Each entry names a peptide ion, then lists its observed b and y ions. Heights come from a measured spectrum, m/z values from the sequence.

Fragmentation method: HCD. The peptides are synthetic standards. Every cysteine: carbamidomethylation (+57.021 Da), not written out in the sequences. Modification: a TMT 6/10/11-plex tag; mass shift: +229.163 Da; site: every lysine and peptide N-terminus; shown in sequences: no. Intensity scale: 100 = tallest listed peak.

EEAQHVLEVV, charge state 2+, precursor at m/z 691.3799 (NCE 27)
583.306 : 100 "b8(2+)"
632.840 : 51 "b9(2+)"
462.243 : 36 "b6(2+)"
518.785 : 28 "b7(2+)"
412.709 : 26 "b5(2+)"
687.351 : 5 "b4"
824.410 : 5 "b5"
923.478 : 5 "b6"
217.155 : 2 "y2"
459.281 : 2 "y4"
695.409 : 1 "y6"
1036.562 : 1 "b7"

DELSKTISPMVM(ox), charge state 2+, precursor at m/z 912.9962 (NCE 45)
345.197 : 100 "b1"
474.240 : 97 "b2"
566.834 : 91 "b6(2+)"
666.892 : 51 "b8(2+)"
166.053 : 50 "y1"
587.324 : 47 "b3"
623.376 : 44 "b7(2+)"
674.356 : 32 "b4"
265.122 : 28 "y2"
715.419 : 10 "b9(2+)"
1031.614 : 10 "b5"
1132.661 : 10 "b6"
780.939 : 7 "b10(2+)"
493.215 : 4 "y4"
1245.745 : 3 "b7"
396.162 : 2 "y3"

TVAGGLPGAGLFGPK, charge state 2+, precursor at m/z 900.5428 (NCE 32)
1072.635 : 100 "y9"
728.450 : 94 "b6"
530.350 : 46 "y3"
615.366 : 34 "b5"
473.328 : 31 "y2"
430.286 : 25 "b2"
501.323 : 25 "b3"
677.418 : 25 "y4"
331.218 : 20 "b1"
1299.762 : 18 "y12"
847.524 : 16 "y6"
1370.799 : 16 "y13"
1270.736 : 15 "b12"
1123.667 : 11 "b11"
536.821 : 10 "y9(2+)"
558.345 : 10 "b4"
953.562 : 10 "b9"
1327.757 : 9 "b13"
1010.583 : 8 "b10"
1242.741 : 8 "y11"
1469.868 : 8 "y14"
975.582 : 6 "y8"
376.276 : 5 "y1"
790.502 : 5 "y5"
882.525 : 5 "b8"
918.561 : 5 "y7"
1185.719 : 5 "y10"
825.503 : 2 "b7"
593.363 : 1 "y10(2+)"